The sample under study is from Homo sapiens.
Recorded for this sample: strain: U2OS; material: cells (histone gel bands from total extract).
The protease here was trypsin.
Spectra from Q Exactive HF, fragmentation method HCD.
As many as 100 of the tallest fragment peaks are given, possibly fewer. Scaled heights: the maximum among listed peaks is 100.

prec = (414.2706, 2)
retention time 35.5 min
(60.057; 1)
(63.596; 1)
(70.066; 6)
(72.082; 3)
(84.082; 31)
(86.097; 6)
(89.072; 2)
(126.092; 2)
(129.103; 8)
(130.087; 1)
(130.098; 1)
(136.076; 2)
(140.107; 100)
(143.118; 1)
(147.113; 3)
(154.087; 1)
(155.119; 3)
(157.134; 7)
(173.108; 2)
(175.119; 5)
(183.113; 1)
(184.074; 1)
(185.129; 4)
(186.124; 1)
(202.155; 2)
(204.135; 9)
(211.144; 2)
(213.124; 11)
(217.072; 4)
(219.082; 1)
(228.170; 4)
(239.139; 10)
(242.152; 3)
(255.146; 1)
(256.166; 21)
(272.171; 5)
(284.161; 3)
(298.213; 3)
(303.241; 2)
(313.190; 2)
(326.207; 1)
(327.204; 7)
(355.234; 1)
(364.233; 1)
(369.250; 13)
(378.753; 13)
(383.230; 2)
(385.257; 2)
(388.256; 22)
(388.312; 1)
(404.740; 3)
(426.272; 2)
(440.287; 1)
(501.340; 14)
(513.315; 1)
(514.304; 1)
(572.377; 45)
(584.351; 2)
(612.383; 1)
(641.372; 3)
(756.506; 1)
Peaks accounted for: 84.082 imm(K-NH3) | 86.097 imm(L/I) | 129.103 y(1)-H2O | 130.087 y(1)-NH3 | 147.113 y(1) | 186.124 y(2)-H2O | 204.135 y(2) | 228.170 a(2) | 239.139 b(2)-NH3 | 256.166 b(2) | 327.204 b(3) | 355.234 internal-LK(prop)G | 369.250 internal-K(prop)AL | 378.753 y(6)++ | 388.256 y(3) | 426.272 internal-ALK(prop)G | 440.287 b(4) | 501.340 y(4) | 572.377 y(5) | 756.506 y(6)
Sequences that fit:
  AK(prop)ALK(prop)GK	0.90
PTMs: propionylation on K2 and propionylation on K5; Precursor error: -1.2 ppm; Intensity explained: 52%; Taxon: Homo sapiens